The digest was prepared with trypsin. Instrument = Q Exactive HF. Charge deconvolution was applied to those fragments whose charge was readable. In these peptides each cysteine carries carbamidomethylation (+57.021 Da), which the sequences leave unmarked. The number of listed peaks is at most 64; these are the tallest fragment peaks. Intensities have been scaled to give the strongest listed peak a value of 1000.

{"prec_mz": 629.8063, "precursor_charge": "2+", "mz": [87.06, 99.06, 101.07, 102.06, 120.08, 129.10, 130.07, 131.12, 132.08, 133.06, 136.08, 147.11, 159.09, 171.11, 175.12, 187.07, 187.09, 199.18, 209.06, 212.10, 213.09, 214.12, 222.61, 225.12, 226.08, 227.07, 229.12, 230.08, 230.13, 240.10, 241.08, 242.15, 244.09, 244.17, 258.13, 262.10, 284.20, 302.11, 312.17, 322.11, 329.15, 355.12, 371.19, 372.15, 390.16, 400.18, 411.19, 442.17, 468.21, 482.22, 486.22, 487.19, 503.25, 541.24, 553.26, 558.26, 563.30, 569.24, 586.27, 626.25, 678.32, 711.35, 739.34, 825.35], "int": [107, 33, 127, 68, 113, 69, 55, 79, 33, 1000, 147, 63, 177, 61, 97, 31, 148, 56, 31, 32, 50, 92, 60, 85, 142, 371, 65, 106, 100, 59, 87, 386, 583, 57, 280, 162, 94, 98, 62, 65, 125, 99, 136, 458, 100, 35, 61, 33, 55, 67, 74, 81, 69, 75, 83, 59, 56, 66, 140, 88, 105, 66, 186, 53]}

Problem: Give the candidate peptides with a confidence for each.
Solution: AWDNVGLLQEN
P(correct): 99%

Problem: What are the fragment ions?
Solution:
133.06: y(1)
244.09: y(2)-H2O
372.15: y(3)-H2O
242.15: LQ internal
258.13: b(2)
739.34: b(7)-NH3
159.09: imm W
262.10: y(2)
586.27: b(5)
371.19: LQE internal
101.07: imm Q
329.15: DNV internal
87.06: imm N
230.08: DN internal
230.13: a(2)
390.16: y(3)
302.11: WD internal
284.20: GLL internal
214.12: NV internal
626.25: b(6)-NH3
487.19: b(4)
486.22: y(4)-NH3
503.25: y(4)
102.06: imm E
569.24: b(5)-NH3
171.11: GL internal

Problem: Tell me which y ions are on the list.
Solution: y1, y2, y3 and y4.

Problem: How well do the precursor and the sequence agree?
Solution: That is an error of -0.7 ppm, since the calculated m/z is 629.8068.

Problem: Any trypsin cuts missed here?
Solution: None present.